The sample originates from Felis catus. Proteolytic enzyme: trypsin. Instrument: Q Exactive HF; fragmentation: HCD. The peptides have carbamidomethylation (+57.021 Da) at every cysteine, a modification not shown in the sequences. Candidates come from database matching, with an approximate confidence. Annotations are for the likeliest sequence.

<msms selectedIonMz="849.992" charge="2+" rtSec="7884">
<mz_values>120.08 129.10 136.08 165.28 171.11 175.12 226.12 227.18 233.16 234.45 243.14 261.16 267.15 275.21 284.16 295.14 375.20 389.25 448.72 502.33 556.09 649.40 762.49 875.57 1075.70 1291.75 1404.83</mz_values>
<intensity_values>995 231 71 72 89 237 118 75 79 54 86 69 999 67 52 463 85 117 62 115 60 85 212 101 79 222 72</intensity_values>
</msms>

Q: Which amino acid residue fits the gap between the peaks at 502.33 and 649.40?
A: The observed gap, 147.07, agrees with the residue mass of phenylalanine (F), 147.07.

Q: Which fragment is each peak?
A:
mz,ion
120.08,immonium F
129.10,y1-H2O
227.18,int II
243.14,int NK
267.15,a2
275.21,y2
295.14,b2
375.20,int FLN
389.25,y3
502.33,y4
649.40,y5
762.49,y6
875.57,y7
1075.70,y9
1291.75,y11
1404.83,y12

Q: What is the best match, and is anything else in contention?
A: {"FFIDTSIILFLNKK": 0.99}